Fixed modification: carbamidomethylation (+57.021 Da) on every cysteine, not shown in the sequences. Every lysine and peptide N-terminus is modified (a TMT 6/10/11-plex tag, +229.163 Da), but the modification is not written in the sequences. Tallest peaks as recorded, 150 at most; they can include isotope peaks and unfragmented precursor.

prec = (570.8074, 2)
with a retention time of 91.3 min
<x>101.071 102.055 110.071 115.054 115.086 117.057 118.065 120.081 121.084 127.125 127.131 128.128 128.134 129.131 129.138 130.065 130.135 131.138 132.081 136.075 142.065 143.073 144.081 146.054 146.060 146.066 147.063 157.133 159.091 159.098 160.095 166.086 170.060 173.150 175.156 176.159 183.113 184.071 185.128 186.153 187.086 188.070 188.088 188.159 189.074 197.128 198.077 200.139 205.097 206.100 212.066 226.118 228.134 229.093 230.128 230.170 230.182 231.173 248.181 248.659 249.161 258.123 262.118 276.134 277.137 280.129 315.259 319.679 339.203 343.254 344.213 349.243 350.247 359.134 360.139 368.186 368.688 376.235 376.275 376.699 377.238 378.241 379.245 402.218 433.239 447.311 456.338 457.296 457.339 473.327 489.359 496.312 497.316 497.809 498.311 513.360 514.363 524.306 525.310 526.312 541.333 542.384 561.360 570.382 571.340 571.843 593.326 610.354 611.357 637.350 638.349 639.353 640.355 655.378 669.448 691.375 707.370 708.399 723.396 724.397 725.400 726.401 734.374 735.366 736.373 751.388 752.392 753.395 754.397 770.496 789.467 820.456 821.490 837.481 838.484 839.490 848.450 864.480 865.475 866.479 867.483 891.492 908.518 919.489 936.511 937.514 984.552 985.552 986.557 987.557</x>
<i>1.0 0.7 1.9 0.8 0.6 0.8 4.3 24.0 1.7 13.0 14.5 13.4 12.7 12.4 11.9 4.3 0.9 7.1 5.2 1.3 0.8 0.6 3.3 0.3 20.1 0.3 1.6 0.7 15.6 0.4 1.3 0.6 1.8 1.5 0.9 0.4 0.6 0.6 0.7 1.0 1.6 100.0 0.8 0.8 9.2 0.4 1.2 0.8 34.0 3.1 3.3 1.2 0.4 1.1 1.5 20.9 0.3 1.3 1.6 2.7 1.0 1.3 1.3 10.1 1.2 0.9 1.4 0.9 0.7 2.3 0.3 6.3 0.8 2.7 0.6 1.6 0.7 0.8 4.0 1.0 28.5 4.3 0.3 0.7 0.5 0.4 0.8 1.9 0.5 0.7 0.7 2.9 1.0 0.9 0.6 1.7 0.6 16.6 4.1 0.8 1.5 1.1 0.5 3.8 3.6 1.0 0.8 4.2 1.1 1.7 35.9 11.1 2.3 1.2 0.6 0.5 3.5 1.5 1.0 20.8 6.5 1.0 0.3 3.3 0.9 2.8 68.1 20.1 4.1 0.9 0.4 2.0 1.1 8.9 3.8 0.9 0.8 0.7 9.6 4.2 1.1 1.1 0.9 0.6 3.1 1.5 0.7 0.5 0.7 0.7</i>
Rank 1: FFNNLAW [0.99]
Modified residues: only the fixed ones; Calculated mass: 1139.5967 Da; Intensity explained: 67%; Cleavages seen: 6 of 6; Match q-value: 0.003; Protein: Hemoglobin subunit alpha-B (LOC109201896, A0A669CMU2); Location: 256-262; Species: Oreochromis niloticus; Measured neutral mass: 1139.600 Da; Peptide ends: one end was not made by the enzyme; Stretches of unproven order: none
Labelled peaks: F immonium (120.081), F immonium iso1 (121.084), reporter (127.125), reporter (127.131), reporter (128.128), reporter (128.134), reporter (129.131), reporter (129.138), reporter (130.135), reporter (131.138), int. LA-CO (157.133), W immonium (159.091), W immonium iso1 (160.095), int. LA (185.128), y1-H2O (187.086), int. NL-CO (200.139), y1 (205.097), y1 iso1 (206.100), int. NL (228.134), int. NN (229.093), cleaved tag (230.170), cleaved tag iso1 (231.173), y2-H2O (258.123), int. FN (262.118), y2 (276.134), y2 iso1 (277.137), a1 (349.243), a1 iso1 (350.247), b1 (377.238), b1 iso1 (378.241), b1 iso2 (379.245), a2 (496.312), a2 iso1 (497.316), b2 (524.306), b2 iso1 (525.310), b2 iso2 (526.312), a3 (610.354), a3 iso1 (611.357), b3 (638.349), b3 iso1 (639.353), b3 iso2 (640.355), a4 (724.397), a4 iso1 (725.400), a4 iso2 (726.401), b4-H2O (734.374), b4-NH3 (735.366), b4-NH3 iso1 (736.373), b4 (752.392), b4 iso1 (753.395), b4 iso2 (754.397), a5 (837.481), a5 iso1 (838.484), a5 iso2 (839.490), b5-NH3 (848.450), b5 (865.475), b5 iso1 (866.479), b5 iso2 (867.483), a6 (908.518), b6-NH3 (919.489), b6 (936.511), b6 iso1 (937.514)

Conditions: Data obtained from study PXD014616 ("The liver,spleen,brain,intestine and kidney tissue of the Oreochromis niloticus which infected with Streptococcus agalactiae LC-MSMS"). Taxon: Oreochromis niloticus niloticus. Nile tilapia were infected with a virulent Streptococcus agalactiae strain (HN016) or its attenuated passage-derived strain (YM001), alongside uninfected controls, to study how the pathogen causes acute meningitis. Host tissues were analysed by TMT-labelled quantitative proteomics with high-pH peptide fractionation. Conditions of this sample: fraction: 10. The digest was prepared with trypsin. These are HCD spectra acquired on Q Exactive.